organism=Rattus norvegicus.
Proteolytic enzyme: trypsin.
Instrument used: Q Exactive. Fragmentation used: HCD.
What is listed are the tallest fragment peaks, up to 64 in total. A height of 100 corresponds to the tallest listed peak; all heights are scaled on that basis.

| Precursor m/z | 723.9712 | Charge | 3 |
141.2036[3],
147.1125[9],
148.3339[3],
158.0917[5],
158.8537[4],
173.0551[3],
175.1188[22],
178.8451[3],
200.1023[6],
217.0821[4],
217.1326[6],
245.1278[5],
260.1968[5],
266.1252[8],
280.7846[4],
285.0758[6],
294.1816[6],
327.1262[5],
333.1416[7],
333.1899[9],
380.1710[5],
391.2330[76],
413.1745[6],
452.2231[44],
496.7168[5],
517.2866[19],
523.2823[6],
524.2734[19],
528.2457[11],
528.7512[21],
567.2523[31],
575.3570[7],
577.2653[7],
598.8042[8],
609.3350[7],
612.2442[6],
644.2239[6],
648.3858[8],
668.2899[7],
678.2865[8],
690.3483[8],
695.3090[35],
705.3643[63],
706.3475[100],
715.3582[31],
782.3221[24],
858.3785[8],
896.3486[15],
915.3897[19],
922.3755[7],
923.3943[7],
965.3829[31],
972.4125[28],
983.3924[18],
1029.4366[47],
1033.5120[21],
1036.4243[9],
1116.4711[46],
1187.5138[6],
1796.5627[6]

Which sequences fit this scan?
#1 HQGGWTDGGSASGGGYQDGGYR (99%)

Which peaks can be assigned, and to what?
175.1188 -> y1 | 452.2231 -> y4 | 567.2523 -> y5 | 695.3090 -> y6 | 858.3785 -> y7 | 915.3897 -> y8 | 972.4125 -> y9 | 1029.4366 -> y10 | 1116.4711 -> y11 | 1187.5138 -> y12 | 266.1252 -> b2 | 380.1710 -> b4 | 782.3221 -> b7 | 896.3486 -> b9 | 983.3924 -> b10 | 158.0917 -> y1-NH3 | 678.2865 -> y6-NH3 | 965.3829 -> b10-H2O | 1036.4243 -> b11-H2O | 173.0551 -> internal-DG | 217.0821 -> internal-TD

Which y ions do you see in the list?
y1, y4, y5, y6, y7, y8, y9, y10, y11 and y12.